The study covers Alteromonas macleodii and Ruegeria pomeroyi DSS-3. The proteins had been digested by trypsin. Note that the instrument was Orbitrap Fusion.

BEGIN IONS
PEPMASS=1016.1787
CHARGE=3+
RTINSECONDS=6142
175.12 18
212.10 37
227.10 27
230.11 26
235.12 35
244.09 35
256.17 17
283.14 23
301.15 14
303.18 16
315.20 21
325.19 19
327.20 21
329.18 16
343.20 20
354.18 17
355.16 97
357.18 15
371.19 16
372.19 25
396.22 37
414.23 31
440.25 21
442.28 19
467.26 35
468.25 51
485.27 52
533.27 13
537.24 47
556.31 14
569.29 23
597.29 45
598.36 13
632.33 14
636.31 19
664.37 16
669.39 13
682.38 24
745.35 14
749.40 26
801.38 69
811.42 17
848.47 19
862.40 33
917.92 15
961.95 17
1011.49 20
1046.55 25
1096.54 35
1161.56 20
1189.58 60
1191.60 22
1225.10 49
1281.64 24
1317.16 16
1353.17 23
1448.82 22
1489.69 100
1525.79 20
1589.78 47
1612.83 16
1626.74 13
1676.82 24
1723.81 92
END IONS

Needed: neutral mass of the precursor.
The m/z less the proton mass (1.00728), all multiplied by 3, is 3045.514 Da.

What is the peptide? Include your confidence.
ASAIAALAGEGIVAQPHPAC(cam)DTALEVTEGAR (confidence 99%)

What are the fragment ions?
175.12 [y1], 303.18 [y3], 533.27 [y5], 632.33 [y6], 1046.55 [y10], 1161.56 [y11], 1489.69 [y14], 745.35 [y14(2+)], 1626.74 [y15], 1723.81 [y16], 862.40 [y16(2+)], 961.95 [y18(2+)], 1011.49 [y19(2+)], 1096.54 [y21(2+)], 1189.58 [y23(2+)], 1225.10 [y24(2+)], 1281.64 [y25(2+)], 1317.16 [y26(2+)], 230.11 [b3], 343.20 [b4], 414.23 [b5], 485.27 [b6], 598.36 [b7], 669.39 [b8], 372.19 [y7-H2O(2+)], 917.92 [y17-NH3(2+)], 212.10 [b3-H2O], 325.19 [b4-H2O], 396.22 [b5-H2O], 467.26 [b6-H2O], 315.20 [a4], 235.12 [int(PH)], 244.09 [int(GEG)], 256.17 [int(AIA)], 327.20 [int(AIAA)], 357.18 [int(GEGI)], 371.19 [int(LAGE)]

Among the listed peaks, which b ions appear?
b3, b4, b5, b6, b7 and b8.

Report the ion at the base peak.
That peak, m/z 1489.69, is y14: the last 14 residues (PACDTALEVTEGAR), charge 1+.